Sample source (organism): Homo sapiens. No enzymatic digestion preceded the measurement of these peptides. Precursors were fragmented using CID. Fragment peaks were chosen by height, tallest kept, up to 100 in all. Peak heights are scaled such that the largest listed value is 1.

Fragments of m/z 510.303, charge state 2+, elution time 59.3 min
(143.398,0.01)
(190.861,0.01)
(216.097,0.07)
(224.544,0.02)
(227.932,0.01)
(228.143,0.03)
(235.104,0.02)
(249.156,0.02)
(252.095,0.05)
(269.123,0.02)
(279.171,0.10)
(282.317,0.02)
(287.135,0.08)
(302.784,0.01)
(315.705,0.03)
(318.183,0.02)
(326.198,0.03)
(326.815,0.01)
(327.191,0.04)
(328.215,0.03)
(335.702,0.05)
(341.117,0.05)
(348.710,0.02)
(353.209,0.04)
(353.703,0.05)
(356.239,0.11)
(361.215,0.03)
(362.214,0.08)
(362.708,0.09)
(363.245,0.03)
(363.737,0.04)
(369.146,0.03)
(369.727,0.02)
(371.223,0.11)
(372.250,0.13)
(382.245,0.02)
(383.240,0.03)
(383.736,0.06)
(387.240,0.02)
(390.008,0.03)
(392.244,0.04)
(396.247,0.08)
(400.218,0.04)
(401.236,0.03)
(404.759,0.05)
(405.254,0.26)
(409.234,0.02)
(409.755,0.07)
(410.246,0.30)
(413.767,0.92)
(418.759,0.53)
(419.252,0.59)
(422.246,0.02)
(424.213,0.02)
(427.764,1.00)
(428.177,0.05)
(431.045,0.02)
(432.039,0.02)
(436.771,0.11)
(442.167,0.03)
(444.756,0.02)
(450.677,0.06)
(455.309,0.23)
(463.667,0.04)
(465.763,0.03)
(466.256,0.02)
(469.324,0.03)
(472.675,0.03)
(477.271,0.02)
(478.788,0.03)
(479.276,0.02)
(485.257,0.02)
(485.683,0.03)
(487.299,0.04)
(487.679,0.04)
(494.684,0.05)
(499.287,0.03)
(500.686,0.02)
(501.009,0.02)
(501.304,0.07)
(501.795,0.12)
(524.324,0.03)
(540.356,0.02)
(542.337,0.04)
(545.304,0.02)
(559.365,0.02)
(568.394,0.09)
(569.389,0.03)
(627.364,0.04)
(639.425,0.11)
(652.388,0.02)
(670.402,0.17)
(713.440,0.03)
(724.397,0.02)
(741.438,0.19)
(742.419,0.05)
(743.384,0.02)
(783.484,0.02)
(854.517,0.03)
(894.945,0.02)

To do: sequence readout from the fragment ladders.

The uncharged mass of the precursor at m/z 510.303 (2+) is 1018.591 Da.

For the b series, read from the N-terminus and start from a proton (1.007):
b2 228.143: +227.136 = a gap that could be A + R, or L/I + N, or Q + V
b3 356.239: +128.096 = K
b4 455.309: +99.070 = V
b5 542.337: +87.028 = S
b6 670.402: +128.065 = Q
b7 741.438: +71.036 = A
b8 854.517: +113.079 = L/I
Interval from the last b ion to the full peptide (MH+ less H2O): 147.07 = F

So far the sequence reads [gap 227.136]KVSQALF, with masses in place of the unread parts. Any L could be I.

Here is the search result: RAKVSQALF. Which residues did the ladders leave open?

Gap 227.136 -> RA (227.138)
The peptide's calculated mass is 1018.592 Da.

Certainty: 0.99
Fragment annotation: int SQ = 216.097; b2 = 228.143; int SQA-H2O = 269.123; y2 = 279.171; int SQA = 287.135; b6-NH3++ = 327.191; b6++ = 335.702; b3 = 356.239; b7-H2O++ = 362.214; b7-NH3++ = 362.708; b7++ = 371.223; int SQAL = 400.218; b8-H2O++ = 418.759; b8-NH3++ = 419.252; b8++ = 427.764; b4 = 455.309; p-H2O++ = 501.304; p-NH3++ = 501.795; b5-H2O = 524.324; b5 = 542.337; b6-H2O = 652.388; b6 = 670.402; a7 = 713.440; b7-NH3 = 724.397; b7 = 741.438; b8 = 854.517